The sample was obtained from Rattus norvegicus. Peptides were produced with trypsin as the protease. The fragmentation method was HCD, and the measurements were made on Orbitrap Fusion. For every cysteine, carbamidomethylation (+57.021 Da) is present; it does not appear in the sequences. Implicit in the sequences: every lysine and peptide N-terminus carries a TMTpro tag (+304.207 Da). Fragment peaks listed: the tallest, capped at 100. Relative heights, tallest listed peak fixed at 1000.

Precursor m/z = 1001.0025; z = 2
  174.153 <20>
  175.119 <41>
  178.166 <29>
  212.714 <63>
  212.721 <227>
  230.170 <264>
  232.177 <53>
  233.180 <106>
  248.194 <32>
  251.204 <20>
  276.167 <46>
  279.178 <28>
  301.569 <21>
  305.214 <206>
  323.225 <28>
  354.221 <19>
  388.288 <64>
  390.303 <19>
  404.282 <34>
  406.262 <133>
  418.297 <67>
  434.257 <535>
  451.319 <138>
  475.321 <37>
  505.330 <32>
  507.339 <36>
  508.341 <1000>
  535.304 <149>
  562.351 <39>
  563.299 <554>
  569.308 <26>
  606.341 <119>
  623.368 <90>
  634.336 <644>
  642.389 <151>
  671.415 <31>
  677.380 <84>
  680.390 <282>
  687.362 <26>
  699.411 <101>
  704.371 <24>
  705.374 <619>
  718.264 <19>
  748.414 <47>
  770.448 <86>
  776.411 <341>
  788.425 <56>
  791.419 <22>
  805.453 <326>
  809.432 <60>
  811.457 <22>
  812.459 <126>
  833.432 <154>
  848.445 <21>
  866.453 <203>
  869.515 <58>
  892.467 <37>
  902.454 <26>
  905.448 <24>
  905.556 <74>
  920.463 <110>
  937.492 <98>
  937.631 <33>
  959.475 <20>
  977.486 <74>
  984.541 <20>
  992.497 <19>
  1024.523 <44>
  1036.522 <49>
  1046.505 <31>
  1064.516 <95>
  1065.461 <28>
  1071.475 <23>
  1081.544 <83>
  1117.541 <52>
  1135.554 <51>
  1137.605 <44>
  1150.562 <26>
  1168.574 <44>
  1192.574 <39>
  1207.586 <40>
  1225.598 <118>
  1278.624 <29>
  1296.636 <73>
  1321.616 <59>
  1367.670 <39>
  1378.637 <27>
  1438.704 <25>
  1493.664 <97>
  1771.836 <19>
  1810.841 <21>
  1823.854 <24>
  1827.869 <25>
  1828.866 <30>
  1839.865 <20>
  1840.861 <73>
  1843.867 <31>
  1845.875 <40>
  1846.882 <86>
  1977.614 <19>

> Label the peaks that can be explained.
y1	451.319
y2	508.341
y3	623.368
y4	680.390
y5	809.432
y6	866.453
y7	937.492
y8	1024.523
y9	1081.544
y10	1168.574
y11	1225.598
y12	1296.636
y13	1367.670
y14	1438.704
b1	434.257
b2	563.299
b3	634.336
b4	705.374
b5	776.411
b6	833.432
b7	920.463
b8	977.486
b9	1064.516
b10	1135.554
b11	1192.574
b12	1321.616
b13	1378.637
b14	1493.664
y5-H2O	791.419
y6-H2O	848.445
y10-H2O	1150.562
y11-H2O	1207.586
y12-H2O	1278.624
b4-H2O	687.362
b7-H2O	902.454
b8-H2O	959.475
b9-H2O	1046.505
b10-H2O	1117.541
a1	406.262
a2	535.304
a3	606.341
a4	677.380
a5	748.414
a7	892.467
a9	1036.522
p-NH3++	992.497
tag ion	305.214

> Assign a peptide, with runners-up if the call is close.
EEAAAGSGSAGEGDGK (99%)

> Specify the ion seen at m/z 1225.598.
The ion at m/z 1225.598 is y11, corresponding to the last 11 residues (GSGSAGEGDGK), charge 1+.

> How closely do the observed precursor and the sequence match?
Calculated m/z 1001.0045 implies an error of -2.0 ppm.

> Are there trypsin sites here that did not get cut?
No, none.

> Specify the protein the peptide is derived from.
26S proteasome non-ATPase regulatory subunit 3 (Psmd3, A6HIT6), residues 37 to 52.